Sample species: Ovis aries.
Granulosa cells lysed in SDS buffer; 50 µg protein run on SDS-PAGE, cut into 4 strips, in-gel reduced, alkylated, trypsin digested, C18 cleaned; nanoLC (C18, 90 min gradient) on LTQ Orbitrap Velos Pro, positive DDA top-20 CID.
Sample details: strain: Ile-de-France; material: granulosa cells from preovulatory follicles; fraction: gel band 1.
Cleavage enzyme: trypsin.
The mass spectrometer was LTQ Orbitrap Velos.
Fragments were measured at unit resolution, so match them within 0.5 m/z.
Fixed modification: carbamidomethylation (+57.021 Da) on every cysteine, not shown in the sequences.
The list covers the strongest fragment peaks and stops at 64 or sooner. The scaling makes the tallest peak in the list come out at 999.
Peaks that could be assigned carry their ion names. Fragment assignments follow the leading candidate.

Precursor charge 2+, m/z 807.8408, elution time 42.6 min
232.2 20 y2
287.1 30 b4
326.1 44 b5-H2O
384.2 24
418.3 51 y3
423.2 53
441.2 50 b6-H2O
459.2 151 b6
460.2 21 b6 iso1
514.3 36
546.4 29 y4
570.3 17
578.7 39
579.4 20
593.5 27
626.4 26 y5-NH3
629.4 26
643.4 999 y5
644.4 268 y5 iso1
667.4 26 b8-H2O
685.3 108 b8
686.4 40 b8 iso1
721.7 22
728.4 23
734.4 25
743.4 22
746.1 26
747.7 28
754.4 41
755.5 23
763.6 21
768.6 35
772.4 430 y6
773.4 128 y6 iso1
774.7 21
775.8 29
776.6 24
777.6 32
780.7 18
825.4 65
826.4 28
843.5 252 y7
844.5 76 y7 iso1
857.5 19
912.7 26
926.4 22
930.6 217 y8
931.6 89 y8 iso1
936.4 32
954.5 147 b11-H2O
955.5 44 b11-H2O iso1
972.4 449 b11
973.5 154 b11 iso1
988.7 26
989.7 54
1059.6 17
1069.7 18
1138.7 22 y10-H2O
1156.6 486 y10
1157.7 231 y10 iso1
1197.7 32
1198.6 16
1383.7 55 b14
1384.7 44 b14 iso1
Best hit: DGGGGDPESAEPQWGR [99%]
Modifications: none
Chemical formula: C66H95N21O27
Calculated mass: 1613.6706 Da
Error: -2.2 ppm
Explained intensity: 83%
Cleavages seen: 9 of 15
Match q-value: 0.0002
Protein: Serpin family D member 1 (SERPIND1, A0AC11CQF9)
Location: 28-43
Species: Ovis aries